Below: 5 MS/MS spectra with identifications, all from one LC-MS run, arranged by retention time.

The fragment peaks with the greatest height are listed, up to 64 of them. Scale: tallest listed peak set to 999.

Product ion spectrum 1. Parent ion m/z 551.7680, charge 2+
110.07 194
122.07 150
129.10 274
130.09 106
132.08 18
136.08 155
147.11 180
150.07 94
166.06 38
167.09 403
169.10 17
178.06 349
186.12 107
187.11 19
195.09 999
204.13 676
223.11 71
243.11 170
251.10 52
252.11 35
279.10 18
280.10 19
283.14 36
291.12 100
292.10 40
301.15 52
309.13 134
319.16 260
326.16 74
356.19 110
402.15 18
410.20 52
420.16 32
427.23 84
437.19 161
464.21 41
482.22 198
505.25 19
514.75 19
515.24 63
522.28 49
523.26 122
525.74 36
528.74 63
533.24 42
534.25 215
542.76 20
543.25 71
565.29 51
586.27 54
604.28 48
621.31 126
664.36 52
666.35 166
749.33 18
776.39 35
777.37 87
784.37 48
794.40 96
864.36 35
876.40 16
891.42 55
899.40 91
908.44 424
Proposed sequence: GHNQLAYDGK
Chance of being right: 99%
Modified residues: none; Error: +1.0 ppm; Bonds covered: 8 of 9; Residues the ladder does not order: L5-A6
Fragment matches:
immonium H: 110.07
y1-H2O: 129.10
y1-NH3: 130.09
immonium Y: 136.08
y1: 147.11
a2: 167.09
y2-H2O: 186.12
y2-NH3: 187.11
b2: 195.09
y2: 204.13
internal NQ: 243.11
internal YD-CO: 251.10
internal HN: 252.11
internal YD: 279.10
b3-H2O: 291.12
b3-NH3: 292.10
y3-H2O: 301.15
b3: 309.13
y3: 319.16
internal NQL: 356.19
b4-NH3: 420.16
internal NQLA: 427.23
b4: 437.19
y4-H2O: 464.21
y4: 482.22
y9-NH3++: 514.75
y9++: 523.26
b5-NH3: 533.24
parent-H2O++: 542.76
parent-NH3++: 543.25
b6-NH3: 604.28
b6: 621.31
y6: 666.35
y7-H2O: 776.39
y7-NH3: 777.37
b7: 784.37
y7: 794.40
y8-NH3: 891.42
b8: 899.40
y8: 908.44

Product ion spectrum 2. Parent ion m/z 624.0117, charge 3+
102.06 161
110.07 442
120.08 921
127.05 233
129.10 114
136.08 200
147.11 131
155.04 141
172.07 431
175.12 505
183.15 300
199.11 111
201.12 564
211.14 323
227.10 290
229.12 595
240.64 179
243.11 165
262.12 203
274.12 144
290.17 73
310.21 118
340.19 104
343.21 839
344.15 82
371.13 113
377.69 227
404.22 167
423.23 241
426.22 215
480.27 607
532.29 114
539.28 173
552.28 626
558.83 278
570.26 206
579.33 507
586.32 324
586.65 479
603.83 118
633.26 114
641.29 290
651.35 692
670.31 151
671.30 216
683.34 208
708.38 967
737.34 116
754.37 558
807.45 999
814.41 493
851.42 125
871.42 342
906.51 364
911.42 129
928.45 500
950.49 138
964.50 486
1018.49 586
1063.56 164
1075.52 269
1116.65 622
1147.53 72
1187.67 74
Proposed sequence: LPETNQAPLVVEVHPAR
Chance of being right: 95%
Modified residues: none; Error: +1.3 ppm; Bonds covered: 13 of 16; Species: Homo sapiens; Residues the ladder does not order: T4-Q6, P15-A16
Fragment matches:
immonium E: 102.06
immonium H: 110.07
y1: 175.12
a2: 183.15
internal PE-CO: 199.11
internal VE-CO: 201.12
b2: 211.14
internal PE: 227.10
internal VE: 229.12
y4++: 240.64
internal NQ: 243.11
y5++: 290.17
internal PLV: 310.21
b3: 340.19
y3: 343.21
internal TNQ: 344.15
y7++: 404.22
y4: 480.27
y10++: 558.83
y5: 579.33
y16+++: 586.32
y16+++ iso1: 586.65
internal PETNQA: 641.29
b6: 683.34
y6: 708.38
b7-NH3: 737.34
b7: 754.37
y7: 807.45
b8: 851.42
y8: 906.51
b9: 964.50
b10: 1063.56
y10: 1116.65

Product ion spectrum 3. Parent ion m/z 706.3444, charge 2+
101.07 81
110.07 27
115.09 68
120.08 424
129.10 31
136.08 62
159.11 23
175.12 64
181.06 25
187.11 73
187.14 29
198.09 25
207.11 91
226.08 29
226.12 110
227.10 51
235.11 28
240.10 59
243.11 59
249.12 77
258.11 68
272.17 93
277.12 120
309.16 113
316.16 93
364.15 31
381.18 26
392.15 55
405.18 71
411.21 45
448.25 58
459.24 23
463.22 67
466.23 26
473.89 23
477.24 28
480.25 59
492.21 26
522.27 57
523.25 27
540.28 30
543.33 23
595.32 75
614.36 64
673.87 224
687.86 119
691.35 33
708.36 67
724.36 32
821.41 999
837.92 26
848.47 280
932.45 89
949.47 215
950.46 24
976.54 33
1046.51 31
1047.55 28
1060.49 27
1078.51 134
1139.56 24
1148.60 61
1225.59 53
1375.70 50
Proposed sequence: VSFEQPEFSVSR
Chance of being right: 99%
Modified residues: none; Error: -2.6 ppm; Bonds covered: 8 of 11; Species: Homo sapiens; Residues the ladder does not order: V1-S2, S9-S11
Fragment matches:
immonium Q: 101.07
immonium F: 120.08
a2: 159.11
y1: 175.12
b2: 187.11
internal SF-CO: 207.11
internal QP: 226.12
internal PE: 227.10
internal SF: 235.11
internal EQ-H2O: 240.10
internal FE-CO: 249.12
internal EQ: 258.11
internal FE: 277.12
b3-H2O: 316.16
internal SFE: 364.15
internal FEQ: 405.18
y7++: 411.21
y4: 448.25
b4: 463.22
y8-H2O++: 466.23
internal SFEQ: 492.21
y5: 595.32
y6: 724.36
y7: 821.41
y8-NH3: 932.45
y8: 949.47
y9-H2O: 1060.49
y9: 1078.51
y10: 1225.59

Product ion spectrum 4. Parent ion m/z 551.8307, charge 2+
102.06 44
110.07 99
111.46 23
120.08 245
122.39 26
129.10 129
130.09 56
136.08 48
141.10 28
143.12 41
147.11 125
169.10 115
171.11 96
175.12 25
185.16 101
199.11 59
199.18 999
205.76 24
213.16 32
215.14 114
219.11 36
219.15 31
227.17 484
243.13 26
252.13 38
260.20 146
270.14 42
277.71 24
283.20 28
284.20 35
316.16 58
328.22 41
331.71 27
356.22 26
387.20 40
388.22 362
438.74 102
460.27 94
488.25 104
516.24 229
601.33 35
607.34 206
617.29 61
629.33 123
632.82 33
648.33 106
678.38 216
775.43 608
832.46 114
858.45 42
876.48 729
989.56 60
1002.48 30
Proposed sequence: IITPAFAELK
Chance of being right: 99%
Modified residues: none; Error: +3.1 ppm; Bonds covered: 8 of 9; Species: Homo sapiens; Residues the ladder does not order: A7-E8
Fragment matches:
immonium E: 102.06
immonium F: 120.08
y1-H2O: 129.10
y1-NH3: 130.09
internal PA-CO: 141.10
y1: 147.11
internal PA: 169.10
internal TP-CO: 171.11
internal TP: 199.11
a2: 199.18
internal IT: 215.14
internal AF: 219.11
b2: 227.17
internal EL: 243.13
internal TPA-H2O: 252.13
y2: 260.20
internal TPA: 270.14
internal PAF: 316.16
b3: 328.22
internal PAFA: 387.20
y7++: 388.22
y8++: 438.74
y4: 460.27
internal PAFAE: 516.24
y5: 607.34
internal PAFAEL: 629.33
y6: 678.38
y7: 775.43
y8: 876.48
y9: 989.56

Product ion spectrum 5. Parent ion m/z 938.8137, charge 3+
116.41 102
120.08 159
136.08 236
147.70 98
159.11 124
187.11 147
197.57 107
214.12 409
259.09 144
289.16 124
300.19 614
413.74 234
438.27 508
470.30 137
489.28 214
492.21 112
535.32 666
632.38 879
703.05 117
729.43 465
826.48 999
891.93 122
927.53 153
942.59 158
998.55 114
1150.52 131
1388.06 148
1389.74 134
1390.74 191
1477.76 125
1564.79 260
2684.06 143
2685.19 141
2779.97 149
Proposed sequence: SVLLGVDLGSMDEEEEIATPPPPPPPK
Chance of being right: 90%
Modified residues: none; Error: +5.3 ppm; Bonds covered: 9 of 26; Species: Homo sapiens; Residues the ladder does not order: S1-V2, L4-G5, V6-A18, P24-K27
Fragment matches:
a2: 159.11
b2: 187.11
internal EE: 259.09
b3: 300.19
y8++: 413.74
y4: 438.27
b5: 470.30
y5: 535.32
y6: 632.38
y7: 729.43
y8: 826.48
y9: 927.53

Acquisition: Sample from Homo sapiens. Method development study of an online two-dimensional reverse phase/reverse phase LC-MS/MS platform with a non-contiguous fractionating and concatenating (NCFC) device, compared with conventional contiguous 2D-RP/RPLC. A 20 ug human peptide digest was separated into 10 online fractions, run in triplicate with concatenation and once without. Recorded for this sample: fraction: 05. Acquired with HCD fragmentation.